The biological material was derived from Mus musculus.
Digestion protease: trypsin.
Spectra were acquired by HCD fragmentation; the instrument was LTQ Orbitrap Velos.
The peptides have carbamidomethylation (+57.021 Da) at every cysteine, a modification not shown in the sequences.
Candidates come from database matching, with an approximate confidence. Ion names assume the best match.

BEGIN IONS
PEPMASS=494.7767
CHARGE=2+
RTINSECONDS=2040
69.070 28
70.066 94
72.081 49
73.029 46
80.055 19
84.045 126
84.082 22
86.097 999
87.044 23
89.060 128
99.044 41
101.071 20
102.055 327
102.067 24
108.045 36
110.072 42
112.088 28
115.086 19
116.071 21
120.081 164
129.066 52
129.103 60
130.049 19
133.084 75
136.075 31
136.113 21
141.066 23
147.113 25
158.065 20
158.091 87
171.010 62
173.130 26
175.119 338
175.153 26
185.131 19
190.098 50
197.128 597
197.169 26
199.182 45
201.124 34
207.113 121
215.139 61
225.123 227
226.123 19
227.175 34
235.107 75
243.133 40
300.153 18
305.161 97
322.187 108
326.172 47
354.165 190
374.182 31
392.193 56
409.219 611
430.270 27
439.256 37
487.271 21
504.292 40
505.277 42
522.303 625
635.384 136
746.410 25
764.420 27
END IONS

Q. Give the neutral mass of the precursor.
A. With 1.00728 as the proton mass, (m/z − 1.00728) × 2 = 987.539 Da.

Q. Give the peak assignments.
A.
m/z 86.097: imm L/I
m/z 522.303: y4
m/z 409.219: y3
m/z 197.128: a2
m/z 175.119: y1
m/z 102.055: imm E
m/z 225.123: b2
m/z 354.165: b3
m/z 120.081: imm F
m/z 635.384: y5
m/z 84.045: a1
m/z 207.113: b2-H2O
m/z 322.187: y2
m/z 305.161: y2-NH3
m/z 158.091: y1-NH3
m/z 235.107: SF internal
m/z 215.139: LE-CO internal
m/z 392.193: y3-NH3
m/z 326.172: a3
m/z 199.182: IL-CO internal
m/z 505.277: y4-NH3
m/z 243.133: LE internal
m/z 504.292: y4-H2O
m/z 439.256: y7^2
m/z 227.175: IL internal
m/z 201.124: LS internal
m/z 112.088: imm R-NH3
m/z 173.130: LS-CO internal
m/z 101.071: imm Q

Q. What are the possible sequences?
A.
* (pyro)-QLEILSFR, 99%

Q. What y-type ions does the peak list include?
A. y1, y2, y3, y4, y5 and y7.